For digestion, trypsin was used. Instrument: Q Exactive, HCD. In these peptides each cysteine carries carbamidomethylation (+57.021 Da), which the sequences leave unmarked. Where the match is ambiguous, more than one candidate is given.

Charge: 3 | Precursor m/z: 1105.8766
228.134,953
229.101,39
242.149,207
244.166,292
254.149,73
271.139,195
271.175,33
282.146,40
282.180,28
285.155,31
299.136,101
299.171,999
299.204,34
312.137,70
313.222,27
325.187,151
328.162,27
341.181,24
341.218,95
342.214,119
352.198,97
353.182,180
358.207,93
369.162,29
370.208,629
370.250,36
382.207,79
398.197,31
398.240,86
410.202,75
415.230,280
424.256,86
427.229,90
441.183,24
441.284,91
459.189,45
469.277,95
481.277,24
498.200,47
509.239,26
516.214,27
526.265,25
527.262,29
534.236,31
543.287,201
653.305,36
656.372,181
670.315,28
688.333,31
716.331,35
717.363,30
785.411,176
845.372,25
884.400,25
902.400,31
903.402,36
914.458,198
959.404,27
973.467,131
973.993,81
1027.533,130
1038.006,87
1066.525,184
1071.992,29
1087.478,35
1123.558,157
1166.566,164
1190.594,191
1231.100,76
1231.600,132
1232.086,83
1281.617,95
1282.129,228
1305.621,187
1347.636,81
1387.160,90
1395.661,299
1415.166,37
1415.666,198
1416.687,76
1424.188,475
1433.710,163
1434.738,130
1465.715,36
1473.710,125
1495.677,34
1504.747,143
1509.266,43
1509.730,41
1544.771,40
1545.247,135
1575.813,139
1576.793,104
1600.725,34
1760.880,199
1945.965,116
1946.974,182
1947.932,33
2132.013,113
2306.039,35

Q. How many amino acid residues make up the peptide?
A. 32 residues long.

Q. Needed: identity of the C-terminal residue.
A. It is lysine (K).

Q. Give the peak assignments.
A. [(228.134, "b2"), (229.101, "PM internal"), (242.149, "LQ internal"), (244.166, "y2"), (254.149, "VGP internal"), (271.139, "QAA internal"), (271.175, "a3"), (282.146, "b3-NH3"), (299.171, "b3"), (325.187, "AVGP internal"), (328.162, "GQAA internal"), (341.181, "y3-NH3"), (342.214, "a4"), (352.198, "b4-H2O"), (353.182, "b4-NH3"), (358.207, "y3"), (370.208, "b4"), (398.197, "y4-NH3"), (415.230, "y4"), (441.284, "a5"), (459.189, "PMTE internal"), (469.277, "b5"), (526.265, "y5-NH3"), (543.287, "y5"), (656.372, "y6"), (717.363, "y12^2+"), (785.411, "y7"), (914.458, "y8"), (973.467, "y18^2+"), (1027.533, "y9"), (1038.006, "y19^2+"), (1066.525, "y20^2+"), (1166.566, "y22^2+"), (1190.594, "y10"), (1231.100, "y23^2+"), (1231.600, "y23^2+ M+1"), (1281.617, "y24^2+"), (1282.129, "y24^2+ M+1"), (1305.621, "y11"), (1387.160, "b27^2+"), (1395.661, "y26^2+"), (1415.166, "y27-H2O^2+"), (1415.666, "y27-NH3^2+"), (1416.687, "y12-NH3"), (1424.188, "y27^2+"), (1433.710, "y12"), (1473.710, "y28^2+"), (1504.747, "y13"), (1544.771, "y30^2+"), (1575.813, "y14"), (1760.880, "y16"), (1945.965, "y18"), (1946.974, "y18 M+1"), (2132.013, "y20")]

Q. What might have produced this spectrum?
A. VQAAVGPMTESLGEGQGQAAKDYIEELQGNPK (confident, 99%)

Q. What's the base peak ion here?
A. m/z 299.171 represents b3, namely the first 3 residues (VQA), charge 1+.

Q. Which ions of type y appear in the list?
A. y2, y3, y4, y5, y6, y7, y8, y9, y10, y11, y12, y13, y14, y16, y18, y19, y20, y22, y23, y24, y26, y27, y28 and y30.

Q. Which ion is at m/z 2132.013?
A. m/z 2132.013 is identified as y20, representing the last 20 residues (GEGQGQAAKDYIEELQGNPK), charge 1+.